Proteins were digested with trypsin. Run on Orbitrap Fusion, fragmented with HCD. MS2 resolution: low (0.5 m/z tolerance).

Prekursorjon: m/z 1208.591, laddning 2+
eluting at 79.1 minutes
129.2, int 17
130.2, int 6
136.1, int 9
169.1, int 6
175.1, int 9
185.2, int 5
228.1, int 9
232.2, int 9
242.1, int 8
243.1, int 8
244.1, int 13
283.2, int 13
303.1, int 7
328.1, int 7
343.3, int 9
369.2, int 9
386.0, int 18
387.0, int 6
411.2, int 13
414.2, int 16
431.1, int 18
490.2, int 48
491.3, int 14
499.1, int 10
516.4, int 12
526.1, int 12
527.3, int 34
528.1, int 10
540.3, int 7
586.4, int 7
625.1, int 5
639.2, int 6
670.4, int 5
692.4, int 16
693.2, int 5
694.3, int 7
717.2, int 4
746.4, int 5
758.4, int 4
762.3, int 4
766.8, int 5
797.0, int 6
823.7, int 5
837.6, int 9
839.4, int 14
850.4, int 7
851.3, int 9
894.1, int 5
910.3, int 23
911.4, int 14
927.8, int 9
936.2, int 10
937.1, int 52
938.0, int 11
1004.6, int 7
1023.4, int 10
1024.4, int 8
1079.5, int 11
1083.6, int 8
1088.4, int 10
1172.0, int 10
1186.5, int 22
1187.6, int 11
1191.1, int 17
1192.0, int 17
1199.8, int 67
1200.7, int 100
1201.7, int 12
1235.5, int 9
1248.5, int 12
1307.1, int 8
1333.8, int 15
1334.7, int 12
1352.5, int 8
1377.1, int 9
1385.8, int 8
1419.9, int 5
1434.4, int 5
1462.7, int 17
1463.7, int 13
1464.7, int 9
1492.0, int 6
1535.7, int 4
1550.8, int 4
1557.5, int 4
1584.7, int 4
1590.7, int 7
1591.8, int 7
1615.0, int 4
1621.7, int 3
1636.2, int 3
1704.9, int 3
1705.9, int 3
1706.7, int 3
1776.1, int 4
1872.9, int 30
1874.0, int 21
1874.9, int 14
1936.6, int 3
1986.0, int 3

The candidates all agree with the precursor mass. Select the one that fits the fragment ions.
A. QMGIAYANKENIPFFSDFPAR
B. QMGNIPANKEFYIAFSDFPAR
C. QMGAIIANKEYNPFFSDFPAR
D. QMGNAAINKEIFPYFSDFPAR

The answer is B.

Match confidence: 0.99
Interpreted peaks: 136.1 = Imm-Y, 175.1 = y1, 228.1 = y2-H2O, 232.2 = a2, 242.1 = b2-H2O, 343.3 = y3, 414.2 = b4-NH3, 431.1 = b4, 490.2 = y4, 491.3 = y4 iso1, 527.3 = b5-NH3, 528.1 = b5-NH3 iso1, 692.4 = y6, 693.2 = y6 iso1, 694.3 = b7-H2O, 839.4 = y7, 910.3 = y8, 911.4 = y8 iso1, 937.1 = y16 2+, 1023.4 = y9, 1024.4 = y9 iso1, 1079.5 = y19 2+, 1083.6 = b10, 1186.5 = y10, 1187.6 = y10 iso1, 1199.8 = parent-H2O 2+, 1333.8 = y11, 1334.7 = y11 iso1, 1462.7 = y12, 1463.7 = y12 iso1, 1590.7 = y13, 1591.8 = y13 iso1, 1704.9 = y14, 1705.9 = y14 iso1, 1872.9 = y16, 1874.0 = y16 iso1, 1986.0 = y17